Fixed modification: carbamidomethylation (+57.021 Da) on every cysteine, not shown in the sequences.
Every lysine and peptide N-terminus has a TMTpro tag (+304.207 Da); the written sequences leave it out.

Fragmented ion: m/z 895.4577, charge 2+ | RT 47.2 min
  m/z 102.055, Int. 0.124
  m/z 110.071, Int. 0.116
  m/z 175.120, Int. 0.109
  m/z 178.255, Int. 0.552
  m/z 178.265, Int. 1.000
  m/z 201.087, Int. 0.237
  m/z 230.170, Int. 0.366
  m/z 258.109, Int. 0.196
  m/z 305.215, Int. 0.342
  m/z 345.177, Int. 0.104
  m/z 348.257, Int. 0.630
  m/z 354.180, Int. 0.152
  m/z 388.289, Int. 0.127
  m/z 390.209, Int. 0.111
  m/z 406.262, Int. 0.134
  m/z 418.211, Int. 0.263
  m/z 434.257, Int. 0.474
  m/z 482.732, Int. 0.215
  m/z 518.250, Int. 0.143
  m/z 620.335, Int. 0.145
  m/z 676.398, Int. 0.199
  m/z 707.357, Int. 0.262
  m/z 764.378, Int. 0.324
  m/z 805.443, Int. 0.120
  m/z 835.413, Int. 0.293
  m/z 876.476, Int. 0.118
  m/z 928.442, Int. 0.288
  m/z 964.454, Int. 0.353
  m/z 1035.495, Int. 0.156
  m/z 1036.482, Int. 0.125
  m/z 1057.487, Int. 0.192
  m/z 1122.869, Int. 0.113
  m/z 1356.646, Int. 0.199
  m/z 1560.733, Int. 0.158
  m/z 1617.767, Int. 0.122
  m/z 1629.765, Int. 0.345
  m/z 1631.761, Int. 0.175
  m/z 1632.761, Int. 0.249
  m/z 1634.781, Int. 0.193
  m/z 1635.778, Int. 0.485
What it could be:
* EWIECAHGIGGTR, high, 99%
Modifications: only the fixed ones
Monoisotopic mass: 1788.8902 Da
Error: +5.9 ppm
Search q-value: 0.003
Protein match: NADH dehydrogenase [ubiquinone] iron-sulfur protein 5 (Ndufs5, Q99LY9)
Position in protein: 39-51
Taxon: Mus musculus
Order taken from the database: C5-I9, G10-T12
Fragment annotation: 102.055 [E immonium] | 110.071 [H immonium] | 175.120 [y_1] | 305.215 [whole tag] | 390.209 [y_4] | 406.262 [a_1] | 434.257 [b_1] | 620.335 [b_2] | 928.442 [y_9] | 1057.487 [y_10] | 1356.646 [y_12]

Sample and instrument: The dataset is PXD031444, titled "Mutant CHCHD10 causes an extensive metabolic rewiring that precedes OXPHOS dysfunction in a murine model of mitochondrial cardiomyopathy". In terms of species, the sample is from Mus musculus. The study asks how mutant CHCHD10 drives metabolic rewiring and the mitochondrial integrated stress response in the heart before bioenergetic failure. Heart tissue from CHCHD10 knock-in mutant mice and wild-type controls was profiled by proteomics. Recorded for this sample: material: heart. Digestion of the proteins employed trypsin. The fragmentation method was HCD, and the measurements were made on Orbitrap Fusion Lumos.